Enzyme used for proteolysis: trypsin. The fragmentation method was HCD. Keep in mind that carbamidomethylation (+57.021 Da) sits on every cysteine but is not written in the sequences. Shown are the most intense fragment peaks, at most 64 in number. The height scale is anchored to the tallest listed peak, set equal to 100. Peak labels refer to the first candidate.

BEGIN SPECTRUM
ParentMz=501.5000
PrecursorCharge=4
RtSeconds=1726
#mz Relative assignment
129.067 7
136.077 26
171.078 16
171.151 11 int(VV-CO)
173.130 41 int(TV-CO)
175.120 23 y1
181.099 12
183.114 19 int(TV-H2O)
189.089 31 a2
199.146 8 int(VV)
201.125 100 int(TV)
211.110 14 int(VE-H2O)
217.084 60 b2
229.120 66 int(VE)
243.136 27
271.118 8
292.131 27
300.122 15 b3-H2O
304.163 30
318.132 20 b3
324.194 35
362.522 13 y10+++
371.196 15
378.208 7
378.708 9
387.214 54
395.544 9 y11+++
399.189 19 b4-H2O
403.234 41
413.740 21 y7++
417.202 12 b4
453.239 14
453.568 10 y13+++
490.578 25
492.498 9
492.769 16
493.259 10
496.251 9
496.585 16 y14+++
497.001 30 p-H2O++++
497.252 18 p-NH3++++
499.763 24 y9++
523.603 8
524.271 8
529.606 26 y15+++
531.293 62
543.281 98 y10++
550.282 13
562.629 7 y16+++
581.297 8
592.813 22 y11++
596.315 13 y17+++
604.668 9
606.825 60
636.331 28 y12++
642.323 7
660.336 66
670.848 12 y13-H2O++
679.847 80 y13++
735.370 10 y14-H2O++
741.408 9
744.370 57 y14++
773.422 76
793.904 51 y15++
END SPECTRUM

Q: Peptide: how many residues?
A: Residues: 19.

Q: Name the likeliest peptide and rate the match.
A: TDTVVESSVSGDHSGTLRR 90%

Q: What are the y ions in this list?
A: y1, y7, y9, y10, y11, y12, y13, y14, y15, y16 and y17.

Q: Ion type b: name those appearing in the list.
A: b2, b3 and b4.

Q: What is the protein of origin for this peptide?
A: Rho guanine nucleotide exchange factor 38 (ARHGEF38, Q9NXL2), residues 34 to 52.

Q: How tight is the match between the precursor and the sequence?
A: Calculated m/z 501.5002 implies an error of -0.3 ppm.